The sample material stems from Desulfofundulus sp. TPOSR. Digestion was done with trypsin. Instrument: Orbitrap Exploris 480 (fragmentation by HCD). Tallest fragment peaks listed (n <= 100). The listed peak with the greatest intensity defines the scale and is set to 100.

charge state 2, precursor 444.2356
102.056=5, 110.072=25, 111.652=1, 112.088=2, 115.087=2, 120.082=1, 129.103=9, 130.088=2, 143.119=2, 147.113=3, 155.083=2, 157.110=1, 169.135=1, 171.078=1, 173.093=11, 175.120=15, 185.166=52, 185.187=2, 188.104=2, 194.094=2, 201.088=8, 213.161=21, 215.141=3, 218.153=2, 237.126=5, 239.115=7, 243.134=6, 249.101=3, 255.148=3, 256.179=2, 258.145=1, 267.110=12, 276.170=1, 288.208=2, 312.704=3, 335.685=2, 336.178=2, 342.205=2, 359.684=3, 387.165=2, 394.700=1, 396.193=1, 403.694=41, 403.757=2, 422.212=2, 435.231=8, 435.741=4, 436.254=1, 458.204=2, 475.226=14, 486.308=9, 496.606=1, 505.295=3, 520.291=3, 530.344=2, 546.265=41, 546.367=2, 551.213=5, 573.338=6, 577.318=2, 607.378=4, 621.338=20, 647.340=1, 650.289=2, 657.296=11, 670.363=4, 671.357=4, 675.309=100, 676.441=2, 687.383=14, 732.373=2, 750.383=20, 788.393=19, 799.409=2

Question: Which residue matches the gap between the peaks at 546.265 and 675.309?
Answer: gap=129.044; residue=glutamate (E); residue mass=129.043

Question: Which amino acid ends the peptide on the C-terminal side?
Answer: Arginine, symbol R.

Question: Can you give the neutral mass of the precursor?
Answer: The calculation (m/z − 1.00728) × 2 returns 886.457 Da.

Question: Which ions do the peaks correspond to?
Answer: 175.12: y1 | 475.23: y4 | 546.27: y5 | 675.31: y6 | 788.39: y7 | 394.70: y7^2+ | 213.16: b2 | 342.21: b3 | 157.11: y1-H2O | 387.17: y3-NH3 | 458.20: y4-NH3 | 657.30: y6-H2O | 185.17: a2 | 435.23: precursor-H2O^2+ | 173.09: internal EA-CO | 201.09: internal EA | 215.14: internal LE-CO | 243.13: internal LE | 102.06: imm(E) | 112.09: imm(R-NH3)

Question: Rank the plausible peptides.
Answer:
#1 VLEAANDR (prob. 0.99)